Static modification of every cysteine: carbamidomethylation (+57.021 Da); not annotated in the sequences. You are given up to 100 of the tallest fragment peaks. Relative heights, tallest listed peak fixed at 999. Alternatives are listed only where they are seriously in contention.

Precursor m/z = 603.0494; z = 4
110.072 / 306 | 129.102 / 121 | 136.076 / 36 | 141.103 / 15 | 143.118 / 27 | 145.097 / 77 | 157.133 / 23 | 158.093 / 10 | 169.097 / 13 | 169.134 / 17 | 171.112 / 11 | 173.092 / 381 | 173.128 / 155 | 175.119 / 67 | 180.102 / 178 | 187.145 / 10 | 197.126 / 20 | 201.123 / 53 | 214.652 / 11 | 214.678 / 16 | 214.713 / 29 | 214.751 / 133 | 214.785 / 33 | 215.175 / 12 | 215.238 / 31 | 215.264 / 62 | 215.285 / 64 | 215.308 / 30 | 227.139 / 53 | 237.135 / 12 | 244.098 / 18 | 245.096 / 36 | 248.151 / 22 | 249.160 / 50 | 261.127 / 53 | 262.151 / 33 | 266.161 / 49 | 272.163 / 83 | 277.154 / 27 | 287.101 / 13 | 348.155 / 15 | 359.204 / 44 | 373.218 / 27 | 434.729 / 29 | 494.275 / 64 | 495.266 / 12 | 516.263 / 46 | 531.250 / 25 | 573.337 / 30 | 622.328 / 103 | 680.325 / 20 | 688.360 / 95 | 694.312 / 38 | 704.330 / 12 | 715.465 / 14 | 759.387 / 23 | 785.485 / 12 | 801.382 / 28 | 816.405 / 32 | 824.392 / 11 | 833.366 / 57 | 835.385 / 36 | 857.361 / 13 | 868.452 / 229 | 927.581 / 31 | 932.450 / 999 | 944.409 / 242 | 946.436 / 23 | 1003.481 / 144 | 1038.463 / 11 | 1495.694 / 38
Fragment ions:
m/z 110.072: imm H
m/z 158.093: y1-NH3
m/z 175.119: y1
m/z 248.151: b2-H2O
m/z 266.161: b2
m/z 494.275: y4
m/z 622.328: y5
m/z 759.387: y6
m/z 801.382: b7
m/z 816.405: y7
m/z 1495.694: y13
Call: HKGTFETIHVEDAQGHQFATR
Conf.: 0.90
Other contenders: none in contention
PTMs: none
Formula: C105H157N33O33
Theoretical neutral mass: 2408.1622 Da
Share of listed intensity explained: 15%
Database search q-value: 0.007
Neutral mass: 2408.168 Da
Residues whose order the peaks leave open: H1-K2, G3-T7, H9-Q14, F18-T20

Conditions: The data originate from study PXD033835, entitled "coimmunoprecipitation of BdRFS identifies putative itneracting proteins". Species sampled: Brachypodium distachyon. The study looks for proteins that interact with the Brachypodium distachyon Regulator of Stress and Flowering protein (BdRFS) in healthy leaf tissue. An N-terminally His-SUMO-tagged BdRFS, truncated by its first 45 residues to make it soluble, was used as bait for co-immunoprecipitation, and the eluted proteins were identified by LC-MS/MS. Experimental condition: material: leaf; health: healthy; extract: co-immunoprecipitation eluate, in-gel trypsin digest. The proteins were cleaved with trypsin. Measured on Q Exactive HF. Fragment peaks have been charge-reduced to 1+ wherever their charge could be determined.